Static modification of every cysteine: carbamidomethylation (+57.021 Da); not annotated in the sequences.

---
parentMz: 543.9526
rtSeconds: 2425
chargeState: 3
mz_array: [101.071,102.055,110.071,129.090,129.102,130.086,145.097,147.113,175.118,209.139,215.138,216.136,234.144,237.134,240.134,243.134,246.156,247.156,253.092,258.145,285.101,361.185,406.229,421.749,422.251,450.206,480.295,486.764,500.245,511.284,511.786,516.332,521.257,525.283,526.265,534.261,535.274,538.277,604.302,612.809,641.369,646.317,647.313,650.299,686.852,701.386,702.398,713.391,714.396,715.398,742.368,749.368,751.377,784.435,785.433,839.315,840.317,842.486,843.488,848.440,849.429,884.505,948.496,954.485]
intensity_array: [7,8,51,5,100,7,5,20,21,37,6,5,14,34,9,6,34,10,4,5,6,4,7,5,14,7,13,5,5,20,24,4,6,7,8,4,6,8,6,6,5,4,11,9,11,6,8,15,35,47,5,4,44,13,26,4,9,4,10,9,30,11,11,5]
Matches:
1. KEERPQLVEDATSK (99%)
Molecular formula: C68H116N20O26 | Calculated mass: 1628.8370 Da | Precursor mass error: -0.6 ppm | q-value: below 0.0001 | Observed mass: 1628.836 Da | Order not shown by the fragments: E3-L7, A11-T12
Fragment assignments: 129.102 (y1-H2O) | 751.377 (y13^2) | 147.113 (y1) | 234.144 (y2) | 686.852 (y12^2) | 650.299 (y6) | 240.134 (b2-H2O) | 538.277 (precursor-NH3^3) | 526.265 (b4-NH3) | 102.055 (imm E) | 101.071 (imm Q) | 406.229 (y4) | 525.283 (b4-H2O) | 130.086 (y1-NH3) | 521.257 (y5) | 612.809 (b10^2) | 604.302 (b10-NH3^2) | 535.274 (y10-H2O^2) | 216.136 (y2-H2O) | 742.368 (b13^2) | 258.145 (b2) | 749.368 (y7)

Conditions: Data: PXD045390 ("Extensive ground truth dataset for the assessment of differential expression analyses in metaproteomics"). A ground-truth metaproteomics dataset built to benchmark statistical methods for differential protein abundance. Six microbes were grown in biological quadruplicate under one or two conditions (temperature, light, medium, or closely related strains) and their peptides were mixed at defined ratios into three background matrices (mouse feces, sterile corn root, gnotobiotic mouse feces), giving 13 mixes of different complexity in quadruplicate; pure cultures were also measured. The proteins had been digested by trypsin. The fragmentation method was HCD, and the measurements were made on Orbitrap Exploris 480.